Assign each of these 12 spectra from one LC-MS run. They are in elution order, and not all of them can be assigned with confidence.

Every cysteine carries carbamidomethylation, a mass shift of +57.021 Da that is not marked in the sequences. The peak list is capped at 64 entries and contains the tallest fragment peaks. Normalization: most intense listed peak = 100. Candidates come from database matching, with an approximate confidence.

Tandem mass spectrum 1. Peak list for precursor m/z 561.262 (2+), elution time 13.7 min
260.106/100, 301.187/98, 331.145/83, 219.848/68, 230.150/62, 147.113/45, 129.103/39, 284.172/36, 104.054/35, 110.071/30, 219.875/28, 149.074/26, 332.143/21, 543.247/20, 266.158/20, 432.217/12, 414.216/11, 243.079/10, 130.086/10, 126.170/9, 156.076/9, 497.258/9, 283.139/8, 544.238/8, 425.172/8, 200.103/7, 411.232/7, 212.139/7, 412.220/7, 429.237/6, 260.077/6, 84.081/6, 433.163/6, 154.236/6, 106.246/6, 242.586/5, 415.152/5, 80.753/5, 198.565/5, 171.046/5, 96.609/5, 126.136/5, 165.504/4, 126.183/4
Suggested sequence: none found

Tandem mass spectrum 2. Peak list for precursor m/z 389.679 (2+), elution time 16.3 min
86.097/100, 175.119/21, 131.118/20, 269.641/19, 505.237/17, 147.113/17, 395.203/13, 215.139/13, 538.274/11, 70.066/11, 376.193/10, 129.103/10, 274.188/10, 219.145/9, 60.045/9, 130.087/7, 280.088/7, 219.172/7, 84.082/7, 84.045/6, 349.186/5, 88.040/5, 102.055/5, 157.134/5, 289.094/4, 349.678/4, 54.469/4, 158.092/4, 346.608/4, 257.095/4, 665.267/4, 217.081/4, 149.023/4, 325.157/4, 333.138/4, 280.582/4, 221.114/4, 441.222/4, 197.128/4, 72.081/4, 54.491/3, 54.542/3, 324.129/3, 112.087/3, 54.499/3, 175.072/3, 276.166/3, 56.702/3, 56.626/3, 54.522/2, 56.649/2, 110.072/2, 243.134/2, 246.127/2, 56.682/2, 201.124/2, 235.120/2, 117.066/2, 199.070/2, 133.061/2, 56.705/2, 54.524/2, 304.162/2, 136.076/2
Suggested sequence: SWGSEGR (unlikely)
Assignments: [(60.045, "a1"), (84.045, "immonium E-18"), (102.055, "immonium E"), (112.087, "immonium R-17"), (158.092, "y1-17"), (175.119, "y1"), (246.127, "a2"), (505.237, "y5")]

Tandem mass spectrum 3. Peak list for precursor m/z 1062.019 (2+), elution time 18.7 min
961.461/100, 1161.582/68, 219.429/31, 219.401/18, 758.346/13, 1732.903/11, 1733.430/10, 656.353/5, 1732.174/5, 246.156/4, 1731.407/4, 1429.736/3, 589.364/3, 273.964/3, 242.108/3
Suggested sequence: unidentified

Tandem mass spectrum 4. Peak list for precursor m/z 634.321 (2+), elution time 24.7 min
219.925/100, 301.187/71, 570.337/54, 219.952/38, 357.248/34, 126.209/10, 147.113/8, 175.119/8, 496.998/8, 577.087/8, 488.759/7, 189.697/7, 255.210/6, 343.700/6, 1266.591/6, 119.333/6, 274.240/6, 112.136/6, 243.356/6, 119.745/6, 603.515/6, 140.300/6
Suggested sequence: no reliable match

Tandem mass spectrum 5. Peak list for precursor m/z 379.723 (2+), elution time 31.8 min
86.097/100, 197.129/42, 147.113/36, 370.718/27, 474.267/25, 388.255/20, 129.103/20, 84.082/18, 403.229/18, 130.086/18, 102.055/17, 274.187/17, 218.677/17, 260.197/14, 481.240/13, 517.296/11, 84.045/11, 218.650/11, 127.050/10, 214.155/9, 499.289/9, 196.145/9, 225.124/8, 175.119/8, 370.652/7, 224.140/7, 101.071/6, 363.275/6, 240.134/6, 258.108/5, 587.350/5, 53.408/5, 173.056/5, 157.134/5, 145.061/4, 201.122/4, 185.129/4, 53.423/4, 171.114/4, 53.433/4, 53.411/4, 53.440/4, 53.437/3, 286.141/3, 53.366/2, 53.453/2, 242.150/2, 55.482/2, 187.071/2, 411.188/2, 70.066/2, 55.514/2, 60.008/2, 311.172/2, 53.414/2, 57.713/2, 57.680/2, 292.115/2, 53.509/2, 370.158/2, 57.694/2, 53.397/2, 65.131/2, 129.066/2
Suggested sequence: QLEGALK (likely)
Assignments: [(84.045, "immonium E-18"), (84.082, "immonium K-17"), (86.097, "immonium L/I"), (101.071, "a1"), (102.055, "immonium E"), (129.066, "internal-GA"), (129.103, "y1-18"), (130.086, "y1-17"), (147.113, "y1"), (157.134, "internal-AL-28"), (185.129, "internal-AL"), (187.071, "internal-EG"), (214.155, "a2"), (224.140, "b2-18"), (225.124, "b2-17"), (242.150, "b2"), (258.108, "internal-EGA"), (260.197, "y2"), (370.718, "precursor-18^2"), (388.255, "y4"), (411.188, "b4-17"), (481.240, "b5-18"), (499.289, "y5-18"), (517.296, "y5")]
Likely co-fragmented peptide: GDLAEVR/2 at m/z 380.20, with b2 173.056, y1 175.119, y2 274.187, b3 286.141, y3 403.229, y4 474.267, y5 587.350

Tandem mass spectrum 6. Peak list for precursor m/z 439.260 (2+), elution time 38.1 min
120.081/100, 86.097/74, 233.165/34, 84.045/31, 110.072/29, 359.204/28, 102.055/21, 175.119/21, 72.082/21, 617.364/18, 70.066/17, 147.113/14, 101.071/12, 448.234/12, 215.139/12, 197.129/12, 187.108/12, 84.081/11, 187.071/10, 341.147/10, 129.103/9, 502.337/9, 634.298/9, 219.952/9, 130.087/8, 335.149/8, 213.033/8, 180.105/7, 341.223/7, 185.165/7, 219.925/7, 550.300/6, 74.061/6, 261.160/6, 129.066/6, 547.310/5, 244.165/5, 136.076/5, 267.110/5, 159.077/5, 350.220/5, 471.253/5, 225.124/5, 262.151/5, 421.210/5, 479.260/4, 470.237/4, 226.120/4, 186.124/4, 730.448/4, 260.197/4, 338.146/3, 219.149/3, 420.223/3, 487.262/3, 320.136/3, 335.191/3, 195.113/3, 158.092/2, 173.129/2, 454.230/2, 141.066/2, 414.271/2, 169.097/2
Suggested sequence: FLGSIVNK (possible) / FLNATALK (unlikely)
Assignments, assuming the first: [(72.082, "immonium V"), (84.081, "immonium K-17"), (86.097, "immonium L/I"), (120.081, "immonium F"), (129.103, "y1-18"), (130.087, "y1-17"), (147.113, "y1"), (233.165, "a2"), (261.160, "b2"), (617.364, "b6"), (730.448, "y7")]

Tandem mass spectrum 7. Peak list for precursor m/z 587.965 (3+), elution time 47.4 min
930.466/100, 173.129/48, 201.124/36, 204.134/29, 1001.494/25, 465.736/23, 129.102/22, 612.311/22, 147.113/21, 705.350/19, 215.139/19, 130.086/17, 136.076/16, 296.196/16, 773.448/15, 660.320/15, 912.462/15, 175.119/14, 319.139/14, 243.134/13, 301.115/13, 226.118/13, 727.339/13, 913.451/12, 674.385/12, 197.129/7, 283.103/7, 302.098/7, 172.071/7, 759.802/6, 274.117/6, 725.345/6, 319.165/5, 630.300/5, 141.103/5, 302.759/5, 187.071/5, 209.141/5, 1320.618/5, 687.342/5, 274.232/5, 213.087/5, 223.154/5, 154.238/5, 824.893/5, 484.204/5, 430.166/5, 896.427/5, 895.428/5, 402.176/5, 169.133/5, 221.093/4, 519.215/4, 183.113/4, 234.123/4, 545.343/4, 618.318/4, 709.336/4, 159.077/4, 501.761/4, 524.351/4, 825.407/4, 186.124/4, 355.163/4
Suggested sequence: not identified

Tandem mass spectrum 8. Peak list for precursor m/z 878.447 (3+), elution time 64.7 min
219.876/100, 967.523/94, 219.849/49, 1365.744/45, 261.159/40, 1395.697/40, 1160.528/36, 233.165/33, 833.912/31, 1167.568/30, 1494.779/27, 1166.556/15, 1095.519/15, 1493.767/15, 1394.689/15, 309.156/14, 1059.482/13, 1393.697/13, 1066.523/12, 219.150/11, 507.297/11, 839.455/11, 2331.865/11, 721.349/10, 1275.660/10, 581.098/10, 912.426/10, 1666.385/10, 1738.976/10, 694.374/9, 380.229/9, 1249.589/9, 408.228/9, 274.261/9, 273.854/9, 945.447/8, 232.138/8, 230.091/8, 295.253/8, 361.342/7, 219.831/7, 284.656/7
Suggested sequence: LIRPTEEQPPNVVTFSVSMEMTK (probable)
Formula: C115H189N29O37S2
Theoretical neutral mass: 2632.3241 Da
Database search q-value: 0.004
Taxon: Drosophila melanogaster
Order not shown by the fragments: L1-E7, P9-N11, S16-K23
Assignments: [(309.156, "internal-PPN"), (833.912, "y15^2"), (839.455, "b7"), (912.426, "y8"), (967.523, "b8"), (1059.482, "y9"), (1160.528, "y10"), (1275.660, "b11")]

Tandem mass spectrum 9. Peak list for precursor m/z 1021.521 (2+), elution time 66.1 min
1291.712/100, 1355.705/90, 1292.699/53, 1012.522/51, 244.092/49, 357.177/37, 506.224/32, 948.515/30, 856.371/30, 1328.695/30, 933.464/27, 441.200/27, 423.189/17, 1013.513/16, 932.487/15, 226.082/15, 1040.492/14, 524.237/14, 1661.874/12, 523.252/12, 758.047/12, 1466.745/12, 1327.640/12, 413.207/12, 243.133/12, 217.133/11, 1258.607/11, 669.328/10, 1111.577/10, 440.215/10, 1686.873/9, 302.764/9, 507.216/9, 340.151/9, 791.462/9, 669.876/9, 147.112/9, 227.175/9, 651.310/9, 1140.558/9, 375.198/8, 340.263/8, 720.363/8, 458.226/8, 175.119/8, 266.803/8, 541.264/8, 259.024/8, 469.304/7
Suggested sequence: QDLTTQPFVSASNFM[+15.9949]IVK (probable)
Formula: C91H144N22O29S
Theoretical neutral mass: 2041.0190 Da
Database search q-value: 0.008
Order not shown by the fragments: Q1-D2, T5-Q6, P7-F8, S10-V17
Assignments: [(147.112, "y1"), (226.082, "b2-18"), (244.092, "b2"), (340.151, "b3-17"), (357.177, "b3"), (440.215, "b4-18"), (441.200, "b4-17"), (458.226, "b4"), (541.264, "b5-18"), (669.328, "b6-18"), (948.515, "y9-64"), (1012.522, "y9"), (1013.513, "b9-17"), (1111.577, "y10"), (1258.607, "b12-17"), (1291.712, "y12-64"), (1355.705, "y12"), (1466.745, "y13-17")]

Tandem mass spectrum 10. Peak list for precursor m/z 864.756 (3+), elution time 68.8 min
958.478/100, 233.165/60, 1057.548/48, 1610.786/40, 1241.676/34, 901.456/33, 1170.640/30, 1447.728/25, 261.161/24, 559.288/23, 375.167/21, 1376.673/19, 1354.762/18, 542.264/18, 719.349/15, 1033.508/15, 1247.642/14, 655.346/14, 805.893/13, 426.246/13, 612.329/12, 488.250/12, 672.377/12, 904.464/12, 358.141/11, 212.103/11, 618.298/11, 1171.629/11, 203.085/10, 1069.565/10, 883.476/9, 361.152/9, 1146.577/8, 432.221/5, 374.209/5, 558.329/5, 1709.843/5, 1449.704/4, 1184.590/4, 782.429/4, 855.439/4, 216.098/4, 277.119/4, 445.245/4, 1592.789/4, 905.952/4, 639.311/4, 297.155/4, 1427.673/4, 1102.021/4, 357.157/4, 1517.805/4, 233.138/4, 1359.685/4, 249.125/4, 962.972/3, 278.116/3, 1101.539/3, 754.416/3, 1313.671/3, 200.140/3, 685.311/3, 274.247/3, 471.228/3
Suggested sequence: not identified
A peptide near this m/z would explain some peaks: NPYLALVGPMEQQLR/2 at m/z 864.96, with b2 212.103, b3 375.167, b4 488.250, b5 559.288, b6 672.377, y7 901.456, y8 958.478, y9 1057.548, y13 1517.805

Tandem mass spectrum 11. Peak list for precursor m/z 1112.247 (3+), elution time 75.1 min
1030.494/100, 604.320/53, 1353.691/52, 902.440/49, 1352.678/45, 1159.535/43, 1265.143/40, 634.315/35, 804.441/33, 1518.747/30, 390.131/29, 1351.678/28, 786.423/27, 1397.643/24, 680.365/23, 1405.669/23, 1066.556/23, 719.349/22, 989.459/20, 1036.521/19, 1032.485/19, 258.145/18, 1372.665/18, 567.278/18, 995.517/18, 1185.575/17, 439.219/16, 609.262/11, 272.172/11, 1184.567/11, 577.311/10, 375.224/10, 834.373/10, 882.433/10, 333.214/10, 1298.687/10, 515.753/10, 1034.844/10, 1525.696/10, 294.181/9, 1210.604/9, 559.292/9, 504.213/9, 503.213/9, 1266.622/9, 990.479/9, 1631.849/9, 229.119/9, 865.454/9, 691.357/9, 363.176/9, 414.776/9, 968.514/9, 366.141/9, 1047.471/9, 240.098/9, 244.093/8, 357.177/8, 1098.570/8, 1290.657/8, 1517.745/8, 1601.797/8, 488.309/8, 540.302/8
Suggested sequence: not identified

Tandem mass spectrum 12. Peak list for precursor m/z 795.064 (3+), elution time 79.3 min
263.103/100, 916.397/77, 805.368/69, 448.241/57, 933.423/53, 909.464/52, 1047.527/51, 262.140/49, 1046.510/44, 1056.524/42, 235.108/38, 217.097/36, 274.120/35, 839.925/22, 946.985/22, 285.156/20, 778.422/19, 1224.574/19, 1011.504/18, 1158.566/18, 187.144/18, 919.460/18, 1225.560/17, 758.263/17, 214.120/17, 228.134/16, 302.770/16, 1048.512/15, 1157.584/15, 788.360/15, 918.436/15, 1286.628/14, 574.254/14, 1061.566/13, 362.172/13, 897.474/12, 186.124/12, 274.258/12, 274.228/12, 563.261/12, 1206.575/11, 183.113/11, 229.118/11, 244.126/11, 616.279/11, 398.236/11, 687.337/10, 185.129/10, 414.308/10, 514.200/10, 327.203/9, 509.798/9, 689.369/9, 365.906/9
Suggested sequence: none found
A peptide near this m/z would explain some peaks: DWETFMTNVAFAR/2 at m/z 794.37, with y7 778.422, y8 909.464, y9 1056.524, y10 1157.584, y11 1286.628

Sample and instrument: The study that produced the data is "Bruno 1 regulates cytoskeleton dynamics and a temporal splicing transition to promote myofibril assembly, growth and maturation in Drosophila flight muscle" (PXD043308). The material is from Drosophila melanogaster. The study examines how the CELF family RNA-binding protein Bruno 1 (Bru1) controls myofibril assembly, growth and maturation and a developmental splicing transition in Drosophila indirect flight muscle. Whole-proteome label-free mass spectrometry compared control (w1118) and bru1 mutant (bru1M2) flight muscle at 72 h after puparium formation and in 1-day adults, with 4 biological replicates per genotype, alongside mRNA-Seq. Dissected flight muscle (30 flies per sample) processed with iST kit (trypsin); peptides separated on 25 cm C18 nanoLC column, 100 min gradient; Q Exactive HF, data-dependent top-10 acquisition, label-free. The sample: material: flight muscle. Cleavage enzyme: trypsin. Fragment spectra were generated by HCD and measured on Q Exactive HF.